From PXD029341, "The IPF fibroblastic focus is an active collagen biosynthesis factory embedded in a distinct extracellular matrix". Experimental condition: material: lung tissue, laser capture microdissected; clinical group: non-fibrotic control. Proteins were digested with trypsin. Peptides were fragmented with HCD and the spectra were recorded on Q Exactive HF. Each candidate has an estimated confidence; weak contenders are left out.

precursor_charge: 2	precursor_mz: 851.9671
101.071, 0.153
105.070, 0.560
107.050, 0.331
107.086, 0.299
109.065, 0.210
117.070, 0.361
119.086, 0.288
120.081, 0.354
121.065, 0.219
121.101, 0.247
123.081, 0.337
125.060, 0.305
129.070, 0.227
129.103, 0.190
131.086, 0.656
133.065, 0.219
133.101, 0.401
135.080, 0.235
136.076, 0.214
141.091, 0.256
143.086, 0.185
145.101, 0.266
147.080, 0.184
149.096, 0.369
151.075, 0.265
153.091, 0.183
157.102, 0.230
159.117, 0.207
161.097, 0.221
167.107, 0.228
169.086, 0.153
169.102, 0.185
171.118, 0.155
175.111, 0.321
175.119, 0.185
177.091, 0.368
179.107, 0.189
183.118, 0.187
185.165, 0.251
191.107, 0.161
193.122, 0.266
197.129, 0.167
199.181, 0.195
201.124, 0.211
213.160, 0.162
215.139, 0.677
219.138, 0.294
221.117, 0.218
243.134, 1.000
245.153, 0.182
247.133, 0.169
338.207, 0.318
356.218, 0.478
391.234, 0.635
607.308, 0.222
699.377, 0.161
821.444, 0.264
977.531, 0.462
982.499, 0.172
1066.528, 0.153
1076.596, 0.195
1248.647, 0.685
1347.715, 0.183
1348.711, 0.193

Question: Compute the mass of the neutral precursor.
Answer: Neutral mass: 1701.920 Da; formula: (m/z − 1.00728) × 2.

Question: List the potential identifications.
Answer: EILVGDVGVTITDPFK
Conf.: 99%

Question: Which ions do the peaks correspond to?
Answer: imm F (120.081) | y1-H2O (129.103) | a2 (215.139) | b2 (243.134) | b3-H2O (338.207) | b3 (356.218) | y3 (391.234) | y5 (607.308) | y7 (821.444) | y9 (977.531) | y10 (1076.596) | y12 (1248.647) | y13 (1347.715) | y13 13C (1348.711)

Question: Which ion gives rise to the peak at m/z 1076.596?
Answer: The identity of the m/z 1076.596 peak is y10: the last 10 residues (VGVTITDPFK), charge 1+.

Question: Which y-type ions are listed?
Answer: y3, y5, y7, y9, y10, y12 and y13.

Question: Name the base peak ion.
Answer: What appears at m/z 243.134 is b2, namely the first 2 residues (EI), charge 1+.